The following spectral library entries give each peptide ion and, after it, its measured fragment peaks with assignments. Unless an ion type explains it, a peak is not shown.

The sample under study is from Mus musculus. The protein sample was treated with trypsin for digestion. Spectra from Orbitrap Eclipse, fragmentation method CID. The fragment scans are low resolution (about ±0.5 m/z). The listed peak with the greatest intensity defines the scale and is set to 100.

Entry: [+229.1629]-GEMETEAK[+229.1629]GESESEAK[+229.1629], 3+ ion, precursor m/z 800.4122
376.29 14 y1
416.29 20 b2
447.34 40 y2
448.41 6 y2 iso1
547.27 10 b3
576.28 8 y3
663.40 39 y4
664.47 11 y4 iso1
668.16 61 b8(2+)
676.32 22 b4
677.33 11 b4 iso1
747.51 100 y10(2+)
760.78 44 b10(2+)
774.41 11 y5-H2O
777.30 16 b5
778.23 6 b5 iso1
792.34 17 y5
862.48 36 y12(2+) or y6-NH3
868.85 33 b12(2+)
879.49 42 y6
880.69 16 y6 iso1
906.35 35 b6
907.38 18 b6 iso1
927.19 14 y13(2+)
977.37 86 b7
1008.53 7 y7
1009.52 5 y7 iso1
1012.88 34 b15(2+)
1065.55 33 y8
1066.59 15 y8 iso1
Est. probability: 0.99

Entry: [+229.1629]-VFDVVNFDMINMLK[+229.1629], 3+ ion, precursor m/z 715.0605
376.32 32 y1
377.26 6 y1 iso1
489.41 38 y2
490.50 8 y2 iso1
583.23 9 b8(2+)
602.41 5 y3-H2O
620.40 7 y3
621.42 3 y3 iso1
648.79 21 b9(2+)
690.33 3 b4
734.46 17 y4
735.38 6 y4 iso1
828.27 100 b12(2+)
829.54 3 y5-H2O
884.80 41 b13(2+)
903.53 3 b6
904.37 1 b6 iso1
1050.73 3 b7
1165.61 3 b8
1166.65 3 b8 iso1
1296.68 5 b9
1297.71 4 b9 iso1
1409.78 1 b10
Est. probability: 0.99